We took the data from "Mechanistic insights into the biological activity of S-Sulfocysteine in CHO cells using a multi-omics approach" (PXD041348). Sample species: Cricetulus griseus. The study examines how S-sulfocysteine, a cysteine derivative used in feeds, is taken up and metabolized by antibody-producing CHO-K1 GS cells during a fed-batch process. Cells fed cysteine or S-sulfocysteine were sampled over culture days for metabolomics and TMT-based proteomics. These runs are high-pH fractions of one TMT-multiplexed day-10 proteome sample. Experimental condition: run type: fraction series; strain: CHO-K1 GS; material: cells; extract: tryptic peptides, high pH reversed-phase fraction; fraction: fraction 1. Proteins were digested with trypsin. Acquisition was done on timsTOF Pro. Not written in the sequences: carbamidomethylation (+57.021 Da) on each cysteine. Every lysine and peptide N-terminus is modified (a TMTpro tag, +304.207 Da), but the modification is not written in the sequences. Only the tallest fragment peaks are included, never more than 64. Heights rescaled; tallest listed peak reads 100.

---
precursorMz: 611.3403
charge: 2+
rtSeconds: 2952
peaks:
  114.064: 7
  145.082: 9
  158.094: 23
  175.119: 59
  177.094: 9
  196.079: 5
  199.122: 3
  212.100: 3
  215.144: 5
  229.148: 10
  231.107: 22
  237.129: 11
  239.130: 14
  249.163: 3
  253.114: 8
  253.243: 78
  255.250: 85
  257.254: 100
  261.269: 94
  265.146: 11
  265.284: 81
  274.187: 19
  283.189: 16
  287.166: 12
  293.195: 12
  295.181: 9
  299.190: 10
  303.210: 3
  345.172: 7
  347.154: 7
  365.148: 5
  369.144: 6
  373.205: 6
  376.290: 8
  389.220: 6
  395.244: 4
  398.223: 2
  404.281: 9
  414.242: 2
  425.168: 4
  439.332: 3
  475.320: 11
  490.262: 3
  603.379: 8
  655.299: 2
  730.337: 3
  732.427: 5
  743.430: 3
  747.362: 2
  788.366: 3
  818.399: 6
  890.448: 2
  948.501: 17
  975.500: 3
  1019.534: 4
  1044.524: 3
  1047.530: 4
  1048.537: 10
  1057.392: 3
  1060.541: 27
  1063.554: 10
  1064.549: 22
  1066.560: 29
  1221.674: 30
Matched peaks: 175.119 y1; 274.187 y2; 490.262 y4; 747.362 y6; 818.399 y7; 404.281 b1; 475.320 b2; 603.379 b3; 732.427 b4; 948.501 b6; 158.094 y1-NH3; 730.337 y6-NH3; 376.290 a1; 1221.674 p
Best match: VAQETDVR, 99%
Modified residues: only the fixed ones; Molecular formula: C45[13C]7H89N13[15N]2O18; Monoisotopic mass: 1220.6686 Da; Precursor mass error: -2.1 ppm; Protein match: DNA repair protein RAD50 (Rad50, A0A9J7GEE0); Residues: 72-79; Species: Cricetulus griseus; Measured neutral mass: 1220.666 Da